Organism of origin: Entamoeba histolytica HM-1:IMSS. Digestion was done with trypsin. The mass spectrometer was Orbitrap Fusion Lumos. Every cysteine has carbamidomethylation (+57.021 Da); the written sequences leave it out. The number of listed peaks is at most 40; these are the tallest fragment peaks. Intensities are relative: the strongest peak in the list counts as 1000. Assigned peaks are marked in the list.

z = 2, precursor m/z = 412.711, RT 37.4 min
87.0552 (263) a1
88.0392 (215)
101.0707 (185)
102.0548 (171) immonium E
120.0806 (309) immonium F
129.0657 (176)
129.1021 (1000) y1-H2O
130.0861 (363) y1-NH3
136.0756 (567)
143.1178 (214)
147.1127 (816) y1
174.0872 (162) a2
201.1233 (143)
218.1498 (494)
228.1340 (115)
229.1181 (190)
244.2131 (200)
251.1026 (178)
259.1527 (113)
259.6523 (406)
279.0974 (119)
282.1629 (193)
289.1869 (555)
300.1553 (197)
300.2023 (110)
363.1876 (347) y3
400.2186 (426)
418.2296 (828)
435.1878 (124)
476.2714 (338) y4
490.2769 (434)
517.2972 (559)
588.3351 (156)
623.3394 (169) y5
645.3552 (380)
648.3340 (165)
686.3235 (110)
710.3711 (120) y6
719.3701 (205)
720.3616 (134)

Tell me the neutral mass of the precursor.
Evaluating 2 × (m/z − 1.00728) gives 823.407 Da.

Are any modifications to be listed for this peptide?
No reportable modification.

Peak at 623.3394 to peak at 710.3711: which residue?
Gap of 87.0317 observed, consistent with residue mass 87.0320 for serine (S).

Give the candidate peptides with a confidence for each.
NSFLSEK
Probability: 0.90
Lower-ranked matches: NSFESIK (confidence 0.05)
More than one sequence is compatible with the scan.

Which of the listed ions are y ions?
y1, y3, y4, y5 and y6.